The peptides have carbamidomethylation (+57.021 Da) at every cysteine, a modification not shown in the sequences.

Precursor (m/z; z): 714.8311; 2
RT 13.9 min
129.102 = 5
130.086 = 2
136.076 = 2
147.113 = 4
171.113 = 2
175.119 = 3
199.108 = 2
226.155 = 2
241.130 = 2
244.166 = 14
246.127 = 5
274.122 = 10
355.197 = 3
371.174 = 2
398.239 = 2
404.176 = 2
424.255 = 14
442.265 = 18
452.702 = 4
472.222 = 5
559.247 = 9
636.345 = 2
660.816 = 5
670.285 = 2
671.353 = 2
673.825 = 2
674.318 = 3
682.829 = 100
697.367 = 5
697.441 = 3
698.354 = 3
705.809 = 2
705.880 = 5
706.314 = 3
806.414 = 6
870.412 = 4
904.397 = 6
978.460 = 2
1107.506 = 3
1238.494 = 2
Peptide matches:
1. TREGDSM(ox)ALYNR (confidence 90%)
Elemental formula: C57H93N19O22S | Monoisotopic mass: 1427.6463 Da | Intensity explained: 50% | Protein match: Ryanodine receptor 2 (RYR2, Q92736) | Protein positions: 2792-2803 | Taxon: Homo sapiens | Neutral mass: 1427.648 Da
Explained peaks: 136.08 = imm(Y); 175.12 = y(1)+; 241.13 = b(2)-NH3+; 559.25 = b(5)+; 636.35 = y(5)+; 682.83 = precursor-CH4SO++; 706.31 = precursor-NH3++; 806.41 = y(7)-CH4SO+; 870.41 = y(7)+; 978.46 = y(9)-CH4SO+; 1107.51 = y(10)-CH4SO+

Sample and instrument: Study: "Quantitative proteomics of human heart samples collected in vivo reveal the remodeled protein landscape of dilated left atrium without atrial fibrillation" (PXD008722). Organism(s): Homo sapiens. Sample details: material: right atrium biopsy; clinical group: mitral valve regurgitation; fraction: 1. The protease used was trypsin. Recorded with HCD fragmentation (instrument: Q Exactive).